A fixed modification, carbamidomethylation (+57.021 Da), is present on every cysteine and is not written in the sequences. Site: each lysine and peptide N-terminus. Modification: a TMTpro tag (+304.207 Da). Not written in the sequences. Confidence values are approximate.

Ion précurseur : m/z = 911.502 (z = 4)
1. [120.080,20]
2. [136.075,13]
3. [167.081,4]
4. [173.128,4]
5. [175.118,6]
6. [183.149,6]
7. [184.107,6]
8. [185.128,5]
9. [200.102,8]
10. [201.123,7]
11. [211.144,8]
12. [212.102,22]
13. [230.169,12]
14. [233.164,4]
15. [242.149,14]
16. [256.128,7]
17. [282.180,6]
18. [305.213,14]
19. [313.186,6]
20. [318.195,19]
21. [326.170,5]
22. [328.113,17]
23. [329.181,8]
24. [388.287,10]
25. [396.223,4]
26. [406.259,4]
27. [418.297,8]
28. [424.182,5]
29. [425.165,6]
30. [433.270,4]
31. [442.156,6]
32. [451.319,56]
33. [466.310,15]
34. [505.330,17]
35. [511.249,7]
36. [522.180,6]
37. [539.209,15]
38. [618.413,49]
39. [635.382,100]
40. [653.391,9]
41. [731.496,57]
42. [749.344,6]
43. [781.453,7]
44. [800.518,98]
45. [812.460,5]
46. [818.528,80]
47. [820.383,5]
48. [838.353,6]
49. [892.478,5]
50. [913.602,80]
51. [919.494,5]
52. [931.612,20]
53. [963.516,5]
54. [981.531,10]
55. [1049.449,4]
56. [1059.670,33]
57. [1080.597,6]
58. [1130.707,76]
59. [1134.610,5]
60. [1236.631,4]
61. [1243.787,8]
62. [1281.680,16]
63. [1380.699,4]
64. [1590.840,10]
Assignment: TVLLSIQALLSAPNPDDPLANDVAEQW[+15.9949]K (very likely)
Monoisotopic mass: 3641.9802 Da; Explained intensity: 84%; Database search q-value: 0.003; Taxon: Mus musculus
Marked peaks:
- 173.13: LS-CO internal
- 183.15: PL-CO internal
- 184.11: PN-CO internal
- 185.13: AL internal
- 200.10: QA internal
- 201.12: LS internal
- 211.14: PL internal
- 212.10: PN internal
- 242.15: IQ internal
- 256.13: SAP internal
- 282.18: PLA internal
- 305.21: tag ion
- 313.19: IQA internal
- 326.17: DPL internal
- 328.11: PDD internal
- 329.18: SIQ internal
- 396.22: PLAN internal
- 406.26: b1
- 424.18: PNPD internal
- 425.17: PDDP internal
- 442.16: NPDD internal
- 451.32: y1
- 505.33: b2
- 511.25: PLAND internal
- 539.21: PNPDD internal
- 618.41: b3
- 635.38: y2-H2O
- 653.39: y2
- 731.50: b4
- 781.45: y3
- 800.52: b5-H2O
- 818.53: b5
- 892.48: y4-H2O
- 913.60: b6-H2O
- 931.61: b6
- 963.52: y5-H2O
- 981.53: y5
- 1059.67: b7
- 1080.60: y6
- 1130.71: b8
- 1243.79: b9
- 1380.70: y9
- 1590.84: y11

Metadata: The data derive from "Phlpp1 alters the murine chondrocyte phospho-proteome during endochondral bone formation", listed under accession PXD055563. The sample is from Mus musculus. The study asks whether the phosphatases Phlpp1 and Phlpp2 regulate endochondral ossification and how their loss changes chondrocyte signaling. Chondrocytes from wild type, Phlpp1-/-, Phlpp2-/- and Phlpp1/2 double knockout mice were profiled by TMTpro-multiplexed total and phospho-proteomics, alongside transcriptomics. Sample details: material: chondrocytes; extract: total protein (unenriched); fraction: 11. For digestion, trypsin was used. For these measurements the instrument was Orbitrap Fusion Lumos.